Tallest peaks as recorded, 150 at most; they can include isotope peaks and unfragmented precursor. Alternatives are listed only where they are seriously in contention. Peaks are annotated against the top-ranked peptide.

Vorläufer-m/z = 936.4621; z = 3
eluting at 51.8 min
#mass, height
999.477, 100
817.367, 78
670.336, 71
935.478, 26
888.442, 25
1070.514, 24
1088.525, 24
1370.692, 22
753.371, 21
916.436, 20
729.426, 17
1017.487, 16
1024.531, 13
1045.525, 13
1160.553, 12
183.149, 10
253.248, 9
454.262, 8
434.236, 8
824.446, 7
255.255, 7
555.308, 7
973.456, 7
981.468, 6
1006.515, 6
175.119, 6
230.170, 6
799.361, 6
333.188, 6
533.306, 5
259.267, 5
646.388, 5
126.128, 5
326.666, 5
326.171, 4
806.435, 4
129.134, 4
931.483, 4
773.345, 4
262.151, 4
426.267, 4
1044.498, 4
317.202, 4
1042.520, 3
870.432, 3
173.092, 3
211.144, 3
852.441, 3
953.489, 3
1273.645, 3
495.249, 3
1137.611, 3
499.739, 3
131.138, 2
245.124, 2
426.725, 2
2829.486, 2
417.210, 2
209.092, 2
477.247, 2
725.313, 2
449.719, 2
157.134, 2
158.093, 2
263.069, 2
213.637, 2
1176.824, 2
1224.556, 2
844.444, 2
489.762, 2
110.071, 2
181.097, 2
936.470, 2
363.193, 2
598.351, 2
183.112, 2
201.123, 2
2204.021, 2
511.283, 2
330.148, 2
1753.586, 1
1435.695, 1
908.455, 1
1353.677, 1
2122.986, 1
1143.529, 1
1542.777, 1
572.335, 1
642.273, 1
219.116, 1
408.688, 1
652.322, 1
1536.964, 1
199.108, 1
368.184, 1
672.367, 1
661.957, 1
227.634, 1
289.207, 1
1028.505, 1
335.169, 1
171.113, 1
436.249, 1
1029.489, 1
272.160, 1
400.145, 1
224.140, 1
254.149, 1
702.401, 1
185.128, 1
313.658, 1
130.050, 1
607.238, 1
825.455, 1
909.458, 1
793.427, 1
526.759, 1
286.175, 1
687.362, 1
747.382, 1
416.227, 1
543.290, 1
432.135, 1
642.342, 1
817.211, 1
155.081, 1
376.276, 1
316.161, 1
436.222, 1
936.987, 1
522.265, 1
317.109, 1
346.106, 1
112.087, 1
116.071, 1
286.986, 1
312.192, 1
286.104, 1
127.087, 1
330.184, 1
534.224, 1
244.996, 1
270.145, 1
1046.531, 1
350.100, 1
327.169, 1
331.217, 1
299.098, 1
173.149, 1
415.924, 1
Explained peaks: 110.071 is Imm-H | 112.087 is Imm-R-NH3 | 126.128 is reporter ion | 129.134 is reporter ion | 131.138 is reporter ion | 155.081 is int TA-H2O | 157.134 is int AI-CO | 158.093 is y1-NH3 | 171.113 is int TP-CO | 173.092 is int TA | 175.119 is y1 | 181.097 is int TP-H2O | 183.112 is int VT-H2O | 183.149 is int PI-CO | 185.128 is int AI | 199.108 is int TP | 201.123 is int VT | 211.144 is int PI | 227.634 is b2 2+ | 230.170 is intact tag | 245.124 is y2-NH3 | 254.149 is int VTA-H2O | 262.151 is y2 | 263.069 is int DM[+15.9949] | 270.145 is int ATP | 272.160 is int VTA | 286.175 is int TAI | 289.207 is a1 | 299.098 is int DNS-H2O | 312.192 is int TPI | 316.161 is y3-NH3 | 317.109 is int DNS | 317.202 is b1 | 326.171 is int PID | 326.666 is b4-H2O 2+ | 327.169 is b4-H2O 2+ 13C | 333.188 is y3 | 350.100 is int SDM[+15.9949] | 416.227 is y4-H2O | 417.210 is y4-NH3 | 426.267 is a2 | 432.135 is int DNSD | 434.236 is y4 | 436.249 is b2-H2O | 449.719 is b6-H2O 2+ | 454.262 is b2 | 533.306 is y5 | 555.308 is b3 | 642.273 is int PIDNSD | 642.342 is a4 | 646.388 is y6 | 652.322 is b4-H2O | 670.336 is b4 | 729.426 is y7-CH4SO | 753.371 is b5-CH4SO | 793.427 is y7 | 799.361 is b5-H2O | 817.367 is b5 | 852.441 is b6-CH4SO | 888.442 is a6 | 908.455 is y8 | 909.458 is y8 13C | 916.436 is b6 | 931.483 is y9-CH4SO | 936.470 is p 3+ | 953.489 is b7-CH4SO | 999.477 is b7-H2O | 1017.487 is b7 | 1024.531 is b8-CH4SO | 1045.525 is y10-CH4SO | 1046.531 is y10-CH4SO 13C | 1070.514 is b8-H2O | 1088.525 is b8 | 1137.611 is b9-CH4SO | 1160.553 is y11-CH4SO | 1224.556 is y11 | 1273.645 is y12-CH4SO | 1370.692 is y13-CH4SO | 1542.777 is y15-CH4SO
Match: [+229.1629]-SHTDM[+15.9949]VTAIATPIDNSDM[+15.9949]IVTASR (0.99)
Mods: a TMT 6/10/11-plex tag on the N-terminus, oxidation on M5 and oxidation on M18
Calculated monoisotopic mass: 2806.3680 Da
Error: -1.3 ppm
Matched intensity: 79%
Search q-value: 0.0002
Measured neutral mass: 2806.364 Da

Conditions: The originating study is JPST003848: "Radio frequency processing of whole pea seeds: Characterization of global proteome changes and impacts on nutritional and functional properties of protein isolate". Material from Lathyrus oleraceus subsp. oleraceus was analysed. Conditions of this sample: material: seed protein isolate. Cleaved with trypsin. Spectra were acquired on Q Exactive.